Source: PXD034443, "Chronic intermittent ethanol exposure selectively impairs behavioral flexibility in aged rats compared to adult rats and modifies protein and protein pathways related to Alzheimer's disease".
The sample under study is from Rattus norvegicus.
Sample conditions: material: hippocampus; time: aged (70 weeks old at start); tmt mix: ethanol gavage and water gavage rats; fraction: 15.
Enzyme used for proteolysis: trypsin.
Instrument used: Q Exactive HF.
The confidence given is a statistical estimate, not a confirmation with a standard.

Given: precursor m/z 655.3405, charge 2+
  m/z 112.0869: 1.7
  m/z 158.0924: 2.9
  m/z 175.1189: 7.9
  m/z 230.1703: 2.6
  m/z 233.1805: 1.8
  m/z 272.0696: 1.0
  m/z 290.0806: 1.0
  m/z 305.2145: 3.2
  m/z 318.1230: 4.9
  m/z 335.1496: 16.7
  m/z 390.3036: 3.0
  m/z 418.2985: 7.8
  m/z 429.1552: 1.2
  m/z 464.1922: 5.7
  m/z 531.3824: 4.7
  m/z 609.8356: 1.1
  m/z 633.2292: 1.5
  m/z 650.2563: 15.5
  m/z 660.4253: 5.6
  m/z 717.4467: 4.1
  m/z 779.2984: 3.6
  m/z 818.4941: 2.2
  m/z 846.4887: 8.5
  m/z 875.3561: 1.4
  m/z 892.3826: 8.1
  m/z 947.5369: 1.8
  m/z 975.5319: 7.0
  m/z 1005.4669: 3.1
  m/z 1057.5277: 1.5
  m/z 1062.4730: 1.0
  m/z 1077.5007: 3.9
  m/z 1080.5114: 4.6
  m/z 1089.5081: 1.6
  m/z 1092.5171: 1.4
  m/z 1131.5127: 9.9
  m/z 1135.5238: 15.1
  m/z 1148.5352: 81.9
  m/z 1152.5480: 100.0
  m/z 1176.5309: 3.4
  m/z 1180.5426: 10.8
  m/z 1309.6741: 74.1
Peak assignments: 112.0869 (R-NH3 immonium), 158.0924 (y1-NH3+), 175.1189 (y1+), 305.2145 (intact tag), 318.1230 (y2-NH3+), 335.1496 (y2+), 390.3036 (a1+), 418.2985 (b1+), 464.1922 (y3+), 531.3824 (b2+), 633.2292 (y5-NH3+), 650.2563 (y5+), 660.4253 (b3+), 717.4467 (b4+), 779.2984 (y6+), 818.4941 (a5+), 846.4887 (b5+), 875.3561 (y7-NH3+), 892.3826 (y7+), 947.5369 (a6+), 975.5319 (b6+), 1309.6741 (parent+)
Assignment: [TMTpro]-LLEGEEC[Carbamidomethyl]R
Chance of being right: 0.99
PTMs: a TMTpro tag on the N-terminus and carbamidomethylation on C7; Elemental formula: C48[13C]7H93N13[15N]2O19S; Error: -0.3 ppm; Backbone bonds with an ion: 7 of 7; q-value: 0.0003; Neutral mass: 1308.666 Da; Order taken from the database: none